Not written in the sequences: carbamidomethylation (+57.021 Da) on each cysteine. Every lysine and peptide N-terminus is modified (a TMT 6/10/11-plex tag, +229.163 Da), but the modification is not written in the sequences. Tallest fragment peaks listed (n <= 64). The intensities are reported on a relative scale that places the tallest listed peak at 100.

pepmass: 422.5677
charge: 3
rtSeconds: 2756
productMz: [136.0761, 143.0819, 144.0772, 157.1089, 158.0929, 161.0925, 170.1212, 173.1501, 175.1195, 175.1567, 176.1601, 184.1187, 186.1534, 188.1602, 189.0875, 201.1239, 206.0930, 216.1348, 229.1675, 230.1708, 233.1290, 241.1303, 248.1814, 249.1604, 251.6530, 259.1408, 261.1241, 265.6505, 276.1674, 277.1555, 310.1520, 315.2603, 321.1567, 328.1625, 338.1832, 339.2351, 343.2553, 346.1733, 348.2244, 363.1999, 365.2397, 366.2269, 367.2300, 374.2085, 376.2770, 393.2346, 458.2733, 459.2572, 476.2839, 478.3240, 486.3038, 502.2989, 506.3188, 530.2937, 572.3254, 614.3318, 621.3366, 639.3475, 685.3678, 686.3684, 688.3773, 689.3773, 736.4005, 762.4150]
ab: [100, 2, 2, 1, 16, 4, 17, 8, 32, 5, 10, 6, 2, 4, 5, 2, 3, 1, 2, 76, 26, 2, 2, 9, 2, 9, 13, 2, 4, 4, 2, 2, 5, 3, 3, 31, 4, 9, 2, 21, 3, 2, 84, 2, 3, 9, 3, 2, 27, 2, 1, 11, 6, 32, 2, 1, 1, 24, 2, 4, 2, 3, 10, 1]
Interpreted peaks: 136.0761 immonium Y, 367.2300 b1, 230.1708 cleaved tag, 175.1195 y1, 530.2937 b2, 339.2351 a1, 476.2839 y4, 233.1290 YP-CO internal, 639.3475 y5, 363.1999 y3, 158.0929 y1-NH3, 261.1241 YP internal, 502.2989 a2, 736.4005 y6, 259.1408 y2-NH3, 346.1733 y3-NH3, 249.1604 YI-CO internal, 184.1187 b1++, 189.0875 ST internal, 276.1674 y2, 277.1555 YI internal, 161.0925 ST-CO internal, 458.2733 y4-H2O, 265.6505 b2++, 459.2572 y4-NH3, 201.1239 IS internal, 374.2085 PYI internal, 621.3366 y5-H2O, 157.1089 y1-H2O
Shortlist:
- HYPYISTR [99%]
Mods: only the fixed ones | Calculated mass: 1264.6767 Da | Intensity explained: 82% | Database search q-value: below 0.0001 | Source protein: Syntaxin-binding protein 1 (Stxbp1, O08599)

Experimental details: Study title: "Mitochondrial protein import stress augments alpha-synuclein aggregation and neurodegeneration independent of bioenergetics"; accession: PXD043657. This one is from Mus musculus. Experimental condition: material: spinal cord, Triton X-100 insoluble fraction; extract: 0.5% Triton X-100 insoluble fraction. Proteins were cut into peptides with trypsin. Instrument | Orbitrap Fusion Lumos.